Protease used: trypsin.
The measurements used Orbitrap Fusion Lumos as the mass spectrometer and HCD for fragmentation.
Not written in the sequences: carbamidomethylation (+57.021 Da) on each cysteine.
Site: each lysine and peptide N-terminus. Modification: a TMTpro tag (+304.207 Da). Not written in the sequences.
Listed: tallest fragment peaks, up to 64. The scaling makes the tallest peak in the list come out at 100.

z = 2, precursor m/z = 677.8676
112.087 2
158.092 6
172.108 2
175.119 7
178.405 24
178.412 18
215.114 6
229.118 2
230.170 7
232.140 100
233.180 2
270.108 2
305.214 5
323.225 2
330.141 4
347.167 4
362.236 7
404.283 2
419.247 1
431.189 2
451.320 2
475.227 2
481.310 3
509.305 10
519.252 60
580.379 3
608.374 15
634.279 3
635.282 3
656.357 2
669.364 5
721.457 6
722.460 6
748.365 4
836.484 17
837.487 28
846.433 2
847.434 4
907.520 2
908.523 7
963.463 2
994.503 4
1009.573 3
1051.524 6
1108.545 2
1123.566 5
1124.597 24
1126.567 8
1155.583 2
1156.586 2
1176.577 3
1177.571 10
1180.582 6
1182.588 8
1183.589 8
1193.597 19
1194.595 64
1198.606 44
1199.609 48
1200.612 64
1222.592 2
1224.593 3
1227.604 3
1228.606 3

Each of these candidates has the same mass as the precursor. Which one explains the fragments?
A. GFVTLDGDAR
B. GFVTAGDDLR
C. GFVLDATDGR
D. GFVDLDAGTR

C, sequence GFVLDATDGR.

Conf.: 99%
Peak assignments:
y1+	175.119
y2+	232.140
y3+	347.167
y5+	519.252
y6+	634.279
y8+	846.433
b1+	362.236
b2+	509.305
b3+	608.374
b4+	721.457
b5+	836.484
b6+	907.520
y1-NH3+	158.092
y2-NH3+	215.114
y3-NH3+	330.141
y4-NH3+	431.189
a2+	481.310
a3+	580.379
imm(R-NH3)	112.087
tag ion	305.214